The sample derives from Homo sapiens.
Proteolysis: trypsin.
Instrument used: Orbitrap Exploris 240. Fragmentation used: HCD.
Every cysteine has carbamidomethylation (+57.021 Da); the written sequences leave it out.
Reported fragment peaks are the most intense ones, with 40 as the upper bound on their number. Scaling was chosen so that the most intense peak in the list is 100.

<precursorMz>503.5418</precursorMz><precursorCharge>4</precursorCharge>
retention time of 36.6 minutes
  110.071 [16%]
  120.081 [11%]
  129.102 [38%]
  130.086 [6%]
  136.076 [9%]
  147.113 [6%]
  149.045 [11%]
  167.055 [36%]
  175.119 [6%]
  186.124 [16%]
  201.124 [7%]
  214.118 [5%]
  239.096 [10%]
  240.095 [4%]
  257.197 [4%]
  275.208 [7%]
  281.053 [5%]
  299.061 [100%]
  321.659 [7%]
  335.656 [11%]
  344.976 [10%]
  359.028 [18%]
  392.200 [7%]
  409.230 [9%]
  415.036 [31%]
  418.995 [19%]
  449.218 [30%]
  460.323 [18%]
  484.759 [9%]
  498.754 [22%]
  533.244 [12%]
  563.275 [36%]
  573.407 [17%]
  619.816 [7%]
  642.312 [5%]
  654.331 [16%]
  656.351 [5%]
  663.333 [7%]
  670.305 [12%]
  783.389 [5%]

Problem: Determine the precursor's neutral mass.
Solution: 2010.138 Da, found by subtracting 1.00728 from the m/z and multiplying the difference by 4.

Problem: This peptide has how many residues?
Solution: A total of 17 residues.

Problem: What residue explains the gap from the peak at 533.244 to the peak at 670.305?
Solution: The interval measures 137.061 and matches histidine (H), residue mass 137.059.

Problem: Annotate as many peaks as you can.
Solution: y(1) at 147.11 | y(2) at 275.21 | y(4) at 460.32 | y(5) at 573.41 | b(4) at 533.24 | b(5) at 670.31 | b(5)^2+ at 335.66 | b(6) at 783.39 | b(6)^2+ at 392.20 | b(7)^2+ at 449.22 | b(8)^2+ at 498.75 | b(9)^2+ at 563.28 | b(10)^2+ at 619.82 | b(11)^2+ at 663.33 | y(1)-H2O at 129.10 | y(1)-NH3 at 130.09 | y(2)-H2O at 257.20 | b(11)-H2O^2+ at 654.33 | a(5) at 642.31 | int GK at 186.12 | int LS at 201.12 | int NV at 214.12 | immonium H at 110.07 | immonium F at 120.08

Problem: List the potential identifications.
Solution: RDFNHINVELSLLGKKK - 0.99

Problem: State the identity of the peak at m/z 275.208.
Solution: Ion: y(2). m/z: 275.208. Corresponds to the last 2 residues (KK), charge 1+.